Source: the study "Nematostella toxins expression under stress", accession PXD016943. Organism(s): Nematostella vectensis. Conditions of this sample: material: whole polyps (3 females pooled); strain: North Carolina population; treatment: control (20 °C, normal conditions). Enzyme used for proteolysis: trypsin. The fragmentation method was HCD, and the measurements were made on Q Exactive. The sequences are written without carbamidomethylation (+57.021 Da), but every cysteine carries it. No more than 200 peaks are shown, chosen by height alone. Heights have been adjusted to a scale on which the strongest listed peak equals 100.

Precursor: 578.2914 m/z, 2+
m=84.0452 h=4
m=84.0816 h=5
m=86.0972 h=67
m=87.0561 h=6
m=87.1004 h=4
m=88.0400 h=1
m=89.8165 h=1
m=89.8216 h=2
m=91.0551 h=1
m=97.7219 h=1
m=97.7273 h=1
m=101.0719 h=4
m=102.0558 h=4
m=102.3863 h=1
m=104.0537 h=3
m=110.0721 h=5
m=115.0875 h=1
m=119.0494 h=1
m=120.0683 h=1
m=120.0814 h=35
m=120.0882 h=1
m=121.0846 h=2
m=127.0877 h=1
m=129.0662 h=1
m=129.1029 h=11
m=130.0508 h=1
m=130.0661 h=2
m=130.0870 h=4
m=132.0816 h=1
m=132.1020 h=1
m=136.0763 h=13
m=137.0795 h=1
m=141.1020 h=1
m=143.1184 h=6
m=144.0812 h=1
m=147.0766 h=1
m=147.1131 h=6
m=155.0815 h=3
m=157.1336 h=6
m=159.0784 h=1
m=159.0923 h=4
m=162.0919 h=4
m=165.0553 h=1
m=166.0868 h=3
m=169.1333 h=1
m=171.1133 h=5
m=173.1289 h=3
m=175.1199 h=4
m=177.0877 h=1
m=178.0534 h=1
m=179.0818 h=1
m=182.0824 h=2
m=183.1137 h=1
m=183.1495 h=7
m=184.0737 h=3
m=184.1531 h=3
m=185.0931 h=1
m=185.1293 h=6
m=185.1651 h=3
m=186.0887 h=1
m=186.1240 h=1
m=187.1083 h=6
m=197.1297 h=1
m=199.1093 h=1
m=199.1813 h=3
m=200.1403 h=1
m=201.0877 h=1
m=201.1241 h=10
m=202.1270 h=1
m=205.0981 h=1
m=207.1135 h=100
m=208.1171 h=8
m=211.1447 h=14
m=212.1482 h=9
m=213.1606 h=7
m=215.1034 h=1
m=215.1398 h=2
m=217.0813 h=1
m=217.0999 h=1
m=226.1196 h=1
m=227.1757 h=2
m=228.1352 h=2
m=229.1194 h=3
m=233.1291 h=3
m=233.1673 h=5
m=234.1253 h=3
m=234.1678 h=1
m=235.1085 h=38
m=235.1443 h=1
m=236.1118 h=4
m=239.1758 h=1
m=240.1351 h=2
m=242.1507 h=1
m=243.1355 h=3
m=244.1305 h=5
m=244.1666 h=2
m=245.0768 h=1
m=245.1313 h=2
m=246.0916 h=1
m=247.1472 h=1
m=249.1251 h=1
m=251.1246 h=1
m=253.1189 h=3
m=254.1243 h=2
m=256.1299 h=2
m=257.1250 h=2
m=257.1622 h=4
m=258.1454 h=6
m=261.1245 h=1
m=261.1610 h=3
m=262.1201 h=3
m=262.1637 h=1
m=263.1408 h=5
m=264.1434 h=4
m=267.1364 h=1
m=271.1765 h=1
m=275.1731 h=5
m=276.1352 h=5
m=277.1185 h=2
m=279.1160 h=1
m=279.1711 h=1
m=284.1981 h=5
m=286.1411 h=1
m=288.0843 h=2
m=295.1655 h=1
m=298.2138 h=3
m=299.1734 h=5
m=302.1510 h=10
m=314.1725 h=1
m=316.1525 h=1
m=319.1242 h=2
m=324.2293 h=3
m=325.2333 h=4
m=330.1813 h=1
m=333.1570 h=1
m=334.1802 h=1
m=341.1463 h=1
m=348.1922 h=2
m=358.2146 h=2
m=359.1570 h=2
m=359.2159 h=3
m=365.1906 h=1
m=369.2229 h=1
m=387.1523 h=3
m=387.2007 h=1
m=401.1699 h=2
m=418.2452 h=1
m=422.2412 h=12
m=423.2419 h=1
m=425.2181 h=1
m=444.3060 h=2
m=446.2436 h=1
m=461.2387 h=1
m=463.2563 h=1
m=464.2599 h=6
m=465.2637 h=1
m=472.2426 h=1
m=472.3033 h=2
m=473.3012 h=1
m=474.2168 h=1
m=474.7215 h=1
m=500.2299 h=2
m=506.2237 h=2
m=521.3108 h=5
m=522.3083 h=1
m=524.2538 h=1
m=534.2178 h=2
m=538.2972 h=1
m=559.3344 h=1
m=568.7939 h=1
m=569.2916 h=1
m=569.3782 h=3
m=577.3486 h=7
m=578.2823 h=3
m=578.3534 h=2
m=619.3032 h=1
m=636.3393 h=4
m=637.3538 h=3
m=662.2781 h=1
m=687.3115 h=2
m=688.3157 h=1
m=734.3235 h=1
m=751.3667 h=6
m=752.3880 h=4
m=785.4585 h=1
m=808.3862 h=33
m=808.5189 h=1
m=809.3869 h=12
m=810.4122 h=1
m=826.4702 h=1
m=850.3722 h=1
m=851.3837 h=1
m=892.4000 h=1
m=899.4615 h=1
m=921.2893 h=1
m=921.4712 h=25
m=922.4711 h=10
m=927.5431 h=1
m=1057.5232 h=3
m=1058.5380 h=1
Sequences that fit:
#1 SFLGDDVFQK 99%
Calculated mass: 1154.5608 Da; Error: +6.4 ppm; Matched intensity: 58%; Backbone bonds with an ion: 8 of 9; Protein: Aminopeptidase (NEMVEDRAFT_v1g102784, A7S394); Organism: Nematostella vectensis; Observed mass: 1154.568 Da; Order taken from the database: S1-F2
Explained peaks: 207.1135 -> a2 | 86.0972 -> imm(L/I) | 235.1085 -> b2 | 120.0814 -> imm(F) | 808.3862 -> y7 | 921.4712 -> y8 | 422.2412 -> y3 | 809.3869 -> y7 isotope | 129.1029 -> y1-H2O | 922.4711 -> y8 isotope | 208.1171 -> a2 isotope | 143.1184 -> int(LG-CO) | 147.1131 -> y1 | 751.3667 -> y6 | 258.1454 -> y2-NH3 | 187.1083 -> int(DV-CO) | 275.1731 -> y2 | 233.1673 -> int(FL-CO) | 84.0816 -> imm(K-NH3) | 521.3108 -> y4 | 171.1133 -> int(LG) | 276.1352 -> int(FQ) | 84.0452 -> imm(Q-NH3) | 130.0870 -> y1-NH3 | 636.3393 -> y5 | 257.1622 -> y2-H2O | 101.0719 -> imm(Q) | 236.1118 -> b2 isotope | 87.1004 -> imm(L/I) isotope | 387.1523 -> int(GDDV) | 261.1610 -> int(FL) | 348.1922 -> b3 | 288.0843 -> int(GDD) | 401.1699 -> int(LGDD) | 121.0846 -> imm(F) isotope | 286.1411 -> int(LGD) | 423.2419 -> y3 isotope | 217.0999 -> b2-H2O | 330.1813 -> b3-H2O | 387.2007 -> b4-H2O | 88.0400 -> imm(D) | 215.1034 -> int(DV) | 262.1637 -> int(FL) isotope | 234.1678 -> int(FL-CO) isotope | 461.2387 -> y8²⁺ | 247.1472 -> int(VF)